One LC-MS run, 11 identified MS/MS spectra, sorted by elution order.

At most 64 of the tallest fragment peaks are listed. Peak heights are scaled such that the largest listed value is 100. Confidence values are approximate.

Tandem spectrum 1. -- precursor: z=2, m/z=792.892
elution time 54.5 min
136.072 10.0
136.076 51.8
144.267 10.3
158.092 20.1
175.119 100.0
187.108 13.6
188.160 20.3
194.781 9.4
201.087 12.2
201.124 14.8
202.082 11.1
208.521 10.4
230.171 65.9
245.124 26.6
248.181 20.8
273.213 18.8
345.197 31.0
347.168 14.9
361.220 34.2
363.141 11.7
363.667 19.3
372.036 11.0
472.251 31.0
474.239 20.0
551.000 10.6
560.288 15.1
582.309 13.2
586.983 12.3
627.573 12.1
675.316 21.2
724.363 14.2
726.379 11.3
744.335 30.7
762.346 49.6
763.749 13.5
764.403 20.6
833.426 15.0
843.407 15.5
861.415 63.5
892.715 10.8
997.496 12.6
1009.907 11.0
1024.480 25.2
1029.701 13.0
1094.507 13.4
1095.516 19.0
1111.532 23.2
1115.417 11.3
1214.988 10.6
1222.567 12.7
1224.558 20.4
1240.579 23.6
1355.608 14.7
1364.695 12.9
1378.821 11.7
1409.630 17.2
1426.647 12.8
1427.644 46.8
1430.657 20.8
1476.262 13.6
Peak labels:
y(1) +R	175.119
y(3) +VS	361.220
y(6) +YAE	724.363
y(9) +SSV	997.496
y(10) +N	1111.532
y(11) +E	1240.579
b(1) +[+229.1629]-D	345.197
b(2) +E	474.239
b(4) +NS	675.316
b(5) +S	762.346
b(6) +V	861.415
b(7) +Y	1024.480
b(8) +A	1095.516
b(9) +E	1224.558
y(1)-NH3	158.092
y(2)-NH3	245.124
y(4)-H2O	472.251
y(10)-NH3	1094.507
y(11)-H2O	1222.567
b(5)-H2O	744.335
b(6)-H2O	843.407
a(3)	560.288
a(6)	833.426
internal SV	187.108
internal AE	201.087
internal NS	202.082
imm. Y	136.076
intact tag	230.171
Best hit: [+229.1629]-DENSSVYAEVSR (99%)
Taxon: Mus musculus

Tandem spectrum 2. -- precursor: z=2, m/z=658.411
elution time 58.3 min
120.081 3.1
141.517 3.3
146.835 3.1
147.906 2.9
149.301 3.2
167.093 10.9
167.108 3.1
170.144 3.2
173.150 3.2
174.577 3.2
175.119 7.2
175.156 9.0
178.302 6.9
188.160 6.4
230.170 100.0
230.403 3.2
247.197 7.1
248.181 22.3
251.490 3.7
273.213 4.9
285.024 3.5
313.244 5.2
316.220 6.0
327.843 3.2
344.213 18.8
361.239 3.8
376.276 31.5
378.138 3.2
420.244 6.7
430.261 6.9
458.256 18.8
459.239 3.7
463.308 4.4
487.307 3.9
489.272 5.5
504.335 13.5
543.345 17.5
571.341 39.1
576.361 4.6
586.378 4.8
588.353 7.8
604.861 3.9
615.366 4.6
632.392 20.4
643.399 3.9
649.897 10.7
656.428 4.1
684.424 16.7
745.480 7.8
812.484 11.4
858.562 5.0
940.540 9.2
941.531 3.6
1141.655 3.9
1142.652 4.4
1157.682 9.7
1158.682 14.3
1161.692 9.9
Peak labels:
y(1) +K[+229.1629]	376.276
y(2) +Q	504.335
y(3) +Q	632.392
y(4) +I	745.480
y(5) +L	858.562
b(1) +[+229.1629]-N	344.213
b(2) +N	458.256
b(3) +L	571.341
b(4) +I	684.424
b(5) +Q	812.484
b(6) +Q	940.540
y(2)-NH3	487.307
y(3)-NH3	615.366
a(1)	316.220
a(2)	430.261
a(3)	543.345
a(4)	656.428
parent-NH3(2+)	649.897
intact tag	230.170
Best hit: [+229.1629]-NNLIQQK[+229.1629] (99%)

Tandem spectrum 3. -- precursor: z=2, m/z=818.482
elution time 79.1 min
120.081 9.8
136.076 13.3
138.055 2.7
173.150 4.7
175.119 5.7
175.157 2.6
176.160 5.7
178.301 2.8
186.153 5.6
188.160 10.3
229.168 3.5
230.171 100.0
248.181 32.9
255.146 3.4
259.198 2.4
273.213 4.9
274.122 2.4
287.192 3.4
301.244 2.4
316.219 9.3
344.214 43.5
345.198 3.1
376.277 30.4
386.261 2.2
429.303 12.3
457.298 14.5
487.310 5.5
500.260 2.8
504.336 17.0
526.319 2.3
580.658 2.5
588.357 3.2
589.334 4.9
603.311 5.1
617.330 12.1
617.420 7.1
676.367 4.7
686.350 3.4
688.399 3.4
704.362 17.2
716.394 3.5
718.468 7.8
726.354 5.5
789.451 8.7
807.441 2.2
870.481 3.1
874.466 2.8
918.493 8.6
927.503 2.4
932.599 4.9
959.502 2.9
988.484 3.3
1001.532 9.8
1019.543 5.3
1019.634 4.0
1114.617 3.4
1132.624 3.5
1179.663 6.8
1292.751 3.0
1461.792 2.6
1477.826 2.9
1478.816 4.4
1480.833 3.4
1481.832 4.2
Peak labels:
y(1) +K[+229.1629]	376.277
y(2) +Q	504.336
y(3) +I	617.420
y(4) +T	718.468
y(6) +LT	932.599
y(7) +S	1019.634
y(8) +C[+57.0215]	1179.663
y(9) +I	1292.751
b(1) +[+229.1629]-N	344.214
b(2) +I	457.298
b(3) +C[+57.0215]	617.330
b(4) +S	704.362
b(6) +LT	918.493
b(7) +T	1019.543
b(8) +I	1132.624
y(2)-NH3	487.310
b(4)-H2O	686.350
b(7)-H2O	1001.532
b(8)-H2O	1114.617
a(1)	316.219
a(2)	429.303
a(3)	589.334
a(4)	676.367
internal IC[+57.0215]	274.122
intact tag	230.171
Best hit: [+229.1629]-NIC[+57.0215]SLTTIQK[+229.1629] (99%)
Taxon: Mus musculus

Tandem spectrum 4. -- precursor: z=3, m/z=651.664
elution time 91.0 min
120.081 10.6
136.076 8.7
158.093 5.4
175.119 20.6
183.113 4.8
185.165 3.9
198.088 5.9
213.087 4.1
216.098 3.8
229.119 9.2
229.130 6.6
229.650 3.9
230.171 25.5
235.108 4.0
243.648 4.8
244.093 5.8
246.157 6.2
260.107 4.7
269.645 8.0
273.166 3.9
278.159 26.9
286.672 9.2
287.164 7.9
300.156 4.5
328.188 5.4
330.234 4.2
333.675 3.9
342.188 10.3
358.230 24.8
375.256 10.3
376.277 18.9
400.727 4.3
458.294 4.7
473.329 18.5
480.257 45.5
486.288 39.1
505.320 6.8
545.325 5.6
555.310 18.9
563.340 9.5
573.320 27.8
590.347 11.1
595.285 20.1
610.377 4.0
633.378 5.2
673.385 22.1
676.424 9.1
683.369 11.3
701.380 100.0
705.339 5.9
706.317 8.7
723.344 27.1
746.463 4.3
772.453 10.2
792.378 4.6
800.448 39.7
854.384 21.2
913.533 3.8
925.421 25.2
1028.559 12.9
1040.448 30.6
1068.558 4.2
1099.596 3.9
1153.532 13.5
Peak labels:
y(1) +R	175.119
y(2) +A	246.157
y(4) +SF	480.257
y(5) +D	595.285
y(6) +Q	723.344
y(7) +M	854.384
y(8) +A	925.421
y(9) +D	1040.448
y(10) +L	1153.532
b(1) +[+229.1629]-Q	358.230
b(2) +Q	486.288
b(3) +S	573.320
b(4) +Q	701.380
b(5) +V	800.448
b(6) +L	913.533
b(7) +D	1028.559
b(8) +A	1099.596
y(1)-NH3	158.093
y(2)-NH3	229.130
y(6)-H2O	705.339
y(6)-NH3	706.317
b(3)-H2O	555.310
b(4)-H2O	683.369
a(1)	330.234
a(2)	458.294
a(3)	545.325
a(4)	673.385
a(5)	772.453
internal QS-H2O	198.088
internal QS	216.098
internal LD	229.119
internal SF	235.108
internal QD	244.093
internal MQ	260.107
internal LDA	300.156
internal VLD	328.188
imm. F	120.081
intact tag	230.171
Best hit: [+229.1629]-QQSQVLDAMQDSFAR (99%)
Taxon: Mus musculus

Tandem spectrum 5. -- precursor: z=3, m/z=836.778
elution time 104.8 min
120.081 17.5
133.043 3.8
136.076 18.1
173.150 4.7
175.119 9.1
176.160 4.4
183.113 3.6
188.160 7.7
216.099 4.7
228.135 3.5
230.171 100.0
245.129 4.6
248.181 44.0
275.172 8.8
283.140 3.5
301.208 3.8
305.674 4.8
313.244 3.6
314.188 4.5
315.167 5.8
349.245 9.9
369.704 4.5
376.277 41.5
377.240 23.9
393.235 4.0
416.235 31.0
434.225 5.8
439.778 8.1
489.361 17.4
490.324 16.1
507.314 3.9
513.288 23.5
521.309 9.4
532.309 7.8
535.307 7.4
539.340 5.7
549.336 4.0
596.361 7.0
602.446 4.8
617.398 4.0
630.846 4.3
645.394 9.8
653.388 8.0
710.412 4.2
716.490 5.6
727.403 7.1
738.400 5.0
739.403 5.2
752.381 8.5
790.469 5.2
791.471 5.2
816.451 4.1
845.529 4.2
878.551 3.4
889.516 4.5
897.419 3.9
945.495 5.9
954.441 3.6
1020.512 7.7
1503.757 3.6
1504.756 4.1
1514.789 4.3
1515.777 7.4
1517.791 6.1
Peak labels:
y(1) +K[+229.1629]	376.277
y(2) +L	489.361
y(3) +L	602.446
y(4) +N	716.490
y(5) +E	845.529
b(1) +[+229.1629]-Y	393.235
b(2) +R	549.336
b(2)(2+)	275.172
b(6)(2+)	535.307
b(10)	1503.757
b(10)(2+)	752.381
b(2)-NH3	532.309
b(3)-NH3	645.394
b(5)-NH3	889.516
imm. F	120.081
imm. C(cam)	133.043
imm. Y	136.076
intact tag	230.171
b(10)+i	1504.756
Best hit: [+229.1629]-YRIPFYMSTDC[+57.0215]ENLLK[+229.1629] (99%)

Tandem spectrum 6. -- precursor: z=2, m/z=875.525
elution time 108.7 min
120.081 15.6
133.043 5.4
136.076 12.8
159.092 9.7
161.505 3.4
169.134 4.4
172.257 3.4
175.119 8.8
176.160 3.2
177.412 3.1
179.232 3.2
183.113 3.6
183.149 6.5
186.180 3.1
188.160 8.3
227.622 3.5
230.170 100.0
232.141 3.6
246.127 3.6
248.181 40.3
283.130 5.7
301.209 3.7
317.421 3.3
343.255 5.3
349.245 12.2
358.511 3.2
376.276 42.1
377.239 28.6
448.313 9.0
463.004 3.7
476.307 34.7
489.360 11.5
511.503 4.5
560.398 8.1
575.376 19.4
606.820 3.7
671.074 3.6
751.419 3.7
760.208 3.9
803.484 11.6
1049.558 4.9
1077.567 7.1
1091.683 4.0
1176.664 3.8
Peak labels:
y(1) +K[+229.1629]	376.276
y(2) +L	489.360
y(3) +A	560.398
b(1) +[+229.1629]-F	377.239
b(2) +V	476.307
b(3) +V	575.376
b(5) +ID	803.484
b(7) +NC[+57.0215]	1077.567
a(1)	349.245
a(2)	448.313
imm. F	120.081
imm. C(cam)	133.043
intact tag	230.170
Best hit: [+229.1629]-FVVIDNC[+57.0215]IALK[+229.1629] (99%)
Taxon: Mus musculus

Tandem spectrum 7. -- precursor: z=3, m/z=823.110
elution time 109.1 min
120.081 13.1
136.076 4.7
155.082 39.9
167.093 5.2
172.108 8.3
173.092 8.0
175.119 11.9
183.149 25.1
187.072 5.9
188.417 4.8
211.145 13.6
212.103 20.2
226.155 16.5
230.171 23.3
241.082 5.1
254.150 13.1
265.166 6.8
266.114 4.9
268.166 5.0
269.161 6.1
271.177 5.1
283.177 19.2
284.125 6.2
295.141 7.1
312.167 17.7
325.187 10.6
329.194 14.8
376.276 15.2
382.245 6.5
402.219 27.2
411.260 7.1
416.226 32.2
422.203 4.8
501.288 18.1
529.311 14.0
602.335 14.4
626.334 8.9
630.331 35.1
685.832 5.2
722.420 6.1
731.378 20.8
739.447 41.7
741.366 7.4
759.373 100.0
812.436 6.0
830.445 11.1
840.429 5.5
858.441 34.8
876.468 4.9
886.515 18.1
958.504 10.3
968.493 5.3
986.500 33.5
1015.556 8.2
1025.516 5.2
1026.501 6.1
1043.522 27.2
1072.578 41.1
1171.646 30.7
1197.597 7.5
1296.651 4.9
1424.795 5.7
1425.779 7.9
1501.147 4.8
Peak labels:
y(1) +R	175.119
y(3) +PG	329.194
y(4) +S	416.226
y(5) +I	529.311
y(7) +PI	739.447
y(8) +F	886.515
y(9) +E	1015.556
y(10) +G	1072.578
y(11) +V	1171.646
y(14) +PGV	1424.795
b(2) +[+229.1629]-GD	402.219
b(3) +V	501.288
b(4) +E	630.331
b(5) +E	759.373
b(6) +V	858.441
b(7) +Q	986.500
b(8) +G	1043.522
b(10) +PG	1197.597
y(3)-NH3	312.167
y(7)-NH3	722.420
b(5)-H2O	741.366
b(6)-H2O	840.429
b(7)-H2O	968.493
b(8)-H2O	1025.516
b(8)-NH3	1026.501
a(4)	602.335
a(5)	731.378
a(6)	830.445
a(7)	958.504
internal GP	155.082
internal PI-CO	183.149
internal GE	187.072
internal PI	211.145
internal GPG	212.103
internal PGV	254.150
internal PIIS	411.260
imm. F	120.081
intact tag	230.171
Best hit: [+229.1629]-GDVEEVQGPGVVGEFPIISPGR (99%)
Taxon: Mus musculus

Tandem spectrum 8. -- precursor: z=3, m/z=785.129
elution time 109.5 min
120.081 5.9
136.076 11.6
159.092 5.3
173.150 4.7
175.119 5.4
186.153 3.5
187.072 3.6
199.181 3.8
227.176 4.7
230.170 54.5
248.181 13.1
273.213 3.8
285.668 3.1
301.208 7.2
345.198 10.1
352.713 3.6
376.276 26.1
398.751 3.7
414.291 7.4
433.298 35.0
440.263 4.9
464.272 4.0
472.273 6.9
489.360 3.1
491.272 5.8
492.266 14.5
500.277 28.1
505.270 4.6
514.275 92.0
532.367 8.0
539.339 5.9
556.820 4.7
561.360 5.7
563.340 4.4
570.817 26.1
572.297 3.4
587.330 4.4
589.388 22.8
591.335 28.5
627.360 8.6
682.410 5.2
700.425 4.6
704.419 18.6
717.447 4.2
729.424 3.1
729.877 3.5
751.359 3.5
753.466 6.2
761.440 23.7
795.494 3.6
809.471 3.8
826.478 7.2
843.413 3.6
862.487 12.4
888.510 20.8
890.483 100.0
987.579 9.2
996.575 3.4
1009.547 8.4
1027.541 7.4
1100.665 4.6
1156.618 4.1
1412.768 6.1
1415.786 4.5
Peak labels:
y(1) +K[+229.1629]	376.276
y(2) +G	433.298
y(3) +V	532.367
y(4) +G	589.388
y(5) +Q	717.447
y(7) +GN	888.510
y(8) +V	987.579
y(9) +L	1100.665
b(1) +[+229.1629]-D	345.198
b(2) +F	492.266
b(3) +V	591.335
b(4) +L	704.419
b(5) +G	761.440
b(6) +E	890.483
b(7) +H	1027.541
b(7)(2+)	514.275
b(8)(2+) +L	570.817
b(9)(2+) +L	627.360
y(5)-NH3	700.425
y(17)-NH3(2+)	996.575
b(7)-H2O(2+)	505.270
a(2)	464.272
a(3)	563.340
a(6)	862.487
internal GE	187.072
internal LL-CO	199.181
internal LL	227.176
imm. F	120.081
intact tag	230.170
Best hit: [+229.1629]-DFVLGEHLLLVGNQGVGK[+229.1629] (99%)
Taxon: Mus musculus

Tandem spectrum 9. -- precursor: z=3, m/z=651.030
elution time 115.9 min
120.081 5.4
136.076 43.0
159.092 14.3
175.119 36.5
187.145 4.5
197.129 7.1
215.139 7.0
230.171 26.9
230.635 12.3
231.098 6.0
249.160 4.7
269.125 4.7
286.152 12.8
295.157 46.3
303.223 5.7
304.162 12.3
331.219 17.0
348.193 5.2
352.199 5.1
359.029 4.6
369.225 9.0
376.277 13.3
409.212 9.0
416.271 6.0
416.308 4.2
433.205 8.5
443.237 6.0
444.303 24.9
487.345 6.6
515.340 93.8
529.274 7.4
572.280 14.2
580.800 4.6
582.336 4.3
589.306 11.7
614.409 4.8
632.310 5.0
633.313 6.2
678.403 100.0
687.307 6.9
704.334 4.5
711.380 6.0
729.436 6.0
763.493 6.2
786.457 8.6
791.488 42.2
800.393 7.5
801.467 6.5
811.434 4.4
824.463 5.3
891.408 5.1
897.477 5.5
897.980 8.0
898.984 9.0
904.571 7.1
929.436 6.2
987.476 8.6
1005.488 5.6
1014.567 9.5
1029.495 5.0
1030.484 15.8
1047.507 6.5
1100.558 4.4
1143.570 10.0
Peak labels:
y(1) +R	175.119
y(2) +E	304.162
y(3)(2+) +R	230.635
y(4) +E	589.306
y(4)(2+)	295.157
y(5) +D	704.334
y(6)(2+) +L	409.212
y(8) +TE	1047.507
y(9)(2+) +I	580.800
b(1) +[+229.1629]-T	331.219
b(2) +L	444.303
b(3) +A	515.340
b(4) +Y	678.403
b(5) +I	791.488
b(6) +I	904.571
b(12)(2+)	824.463
y(2)-H2O	286.152
y(3)-NH3	443.237
y(4)-NH3	572.280
y(5)-NH3	687.307
y(6)-NH3	800.393
y(7)-NH3	929.436
y(8)-H2O	1029.495
y(8)-NH3	1030.484
y(9)-NH3	1143.570
a(1)	303.223
a(2)	416.308
a(3)	487.345
a(5)	763.493
internal IT-CO	187.145
internal IT-H2O	197.129
internal IT	215.139
internal TE	231.098
internal LAY	348.193
imm. Y	136.076
intact tag	230.171
Best hit: [+229.1629]-TLAYIITELDERER (99%)
Taxon: Mus musculus

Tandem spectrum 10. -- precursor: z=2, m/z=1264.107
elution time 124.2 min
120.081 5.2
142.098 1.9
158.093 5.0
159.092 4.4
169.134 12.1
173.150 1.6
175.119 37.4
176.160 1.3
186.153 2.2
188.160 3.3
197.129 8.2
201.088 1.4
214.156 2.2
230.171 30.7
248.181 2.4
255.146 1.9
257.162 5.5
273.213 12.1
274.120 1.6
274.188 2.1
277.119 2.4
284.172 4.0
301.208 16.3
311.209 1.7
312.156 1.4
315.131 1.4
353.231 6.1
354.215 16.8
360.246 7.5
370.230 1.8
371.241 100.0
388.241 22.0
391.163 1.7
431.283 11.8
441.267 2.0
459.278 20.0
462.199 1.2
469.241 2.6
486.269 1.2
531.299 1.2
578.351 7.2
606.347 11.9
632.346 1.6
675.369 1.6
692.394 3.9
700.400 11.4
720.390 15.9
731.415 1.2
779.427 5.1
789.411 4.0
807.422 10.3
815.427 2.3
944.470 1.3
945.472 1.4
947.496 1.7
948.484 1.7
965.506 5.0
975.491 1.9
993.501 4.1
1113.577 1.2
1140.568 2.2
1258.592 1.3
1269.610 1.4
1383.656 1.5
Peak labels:
y(1) +R	175.119
y(2) +V	274.188
y(3) +P	371.241
y(4) +D	486.269
y(6) +LT	700.400
y(7) +D	815.427
y(8) +E	944.470
y(11) +NAE	1258.592
b(1) +[+229.1629]-A	301.208
b(2) +S	388.241
b(3) +A	459.278
b(4) +F	606.347
b(5) +N	720.390
b(6) +S	807.422
b(7) +W	993.501
b(8) +F	1140.568
b(9) +E	1269.610
b(10) +N	1383.656
y(1)-NH3	158.093
y(2)-NH3	257.162
y(3)-H2O	353.231
y(3)-NH3	354.215
y(4)-NH3	469.241
b(2)-H2O	370.230
b(3)-H2O	441.267
b(6)-H2O	789.411
b(7)-H2O	975.491
a(1)	273.213
a(2)	360.246
a(3)	431.283
a(4)	578.351
a(5)	692.394
a(6)	779.427
a(7)	965.506
internal PV-CO	169.134
internal PV	197.129
internal AE	201.088
internal SW	274.120
internal FE	277.119
internal DPV	312.156
internal ENA	315.131
internal FEN	391.163
internal FENA	462.199
imm. F	120.081
imm. W	159.092
intact tag	230.171
y(8)+i	945.472
Best hit: [+229.1629]-ASAFNSWFENAEEDLTDPVR (99%)
Taxon: Mus musculus

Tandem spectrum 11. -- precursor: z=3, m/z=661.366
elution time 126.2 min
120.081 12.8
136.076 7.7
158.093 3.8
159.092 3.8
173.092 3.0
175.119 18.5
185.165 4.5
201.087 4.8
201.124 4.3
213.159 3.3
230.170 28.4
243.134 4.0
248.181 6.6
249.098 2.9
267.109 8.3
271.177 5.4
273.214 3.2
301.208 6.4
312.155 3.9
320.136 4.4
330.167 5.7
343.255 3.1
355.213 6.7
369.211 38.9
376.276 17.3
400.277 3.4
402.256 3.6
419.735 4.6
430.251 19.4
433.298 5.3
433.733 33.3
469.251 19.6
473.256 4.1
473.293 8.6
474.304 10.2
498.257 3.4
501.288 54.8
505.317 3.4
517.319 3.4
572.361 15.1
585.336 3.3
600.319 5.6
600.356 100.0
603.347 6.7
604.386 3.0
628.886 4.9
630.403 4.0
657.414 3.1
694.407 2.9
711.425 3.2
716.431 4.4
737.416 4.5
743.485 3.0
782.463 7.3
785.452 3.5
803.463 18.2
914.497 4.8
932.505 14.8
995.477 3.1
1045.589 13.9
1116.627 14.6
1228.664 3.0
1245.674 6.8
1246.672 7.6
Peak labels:
y(1) +R	175.119
y(4) +SVL	474.304
y(5) +E	603.347
y(6) +L	716.431
y(7) +S	803.463
y(8) +E	932.505
y(9) +L	1045.589
y(10) +A	1116.627
y(11) +E	1245.674
b(1) +[+229.1629]-A	301.208
b(2) +E	430.251
b(3) +A	501.288
b(4) +V	600.356
b(5) +H	737.416
b(5)(2+)	369.211
b(6)(2+) +E	433.733
b(7)(2+) +A	469.251
y(1)-NH3	158.093
y(2)-NH3	271.177
y(5)-H2O	585.336
y(7)-H2O	785.452
y(8)-H2O	914.497
a(1)	273.214
a(2)	402.256
a(3)	473.293
a(4)	572.361
internal EA-CO	173.092
internal VL-CO	185.165
internal EA	201.087
internal SL	201.124
internal VL	213.159
internal LE	243.134
internal HE-H2O	249.098
internal HE	267.109
internal LES-H2O	312.155
internal LES	330.167
intact tag	230.170
y(11)+i	1246.672
Best hit: [+229.1629]-AEAVHEALESLESVLR (99%)
Taxon: Mus musculus

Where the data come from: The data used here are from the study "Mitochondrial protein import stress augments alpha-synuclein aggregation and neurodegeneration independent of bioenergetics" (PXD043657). Sample: Mus musculus. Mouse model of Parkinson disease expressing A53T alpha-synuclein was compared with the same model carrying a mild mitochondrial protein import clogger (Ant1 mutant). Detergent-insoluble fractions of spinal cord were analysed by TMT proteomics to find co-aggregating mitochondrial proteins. Sample details: material: spinal cord, Triton X-100 insoluble fraction; extract: 0.5% Triton X-100 insoluble fraction. Protein digestion was performed with trypsin. Acquisition was done on Orbitrap Fusion Lumos.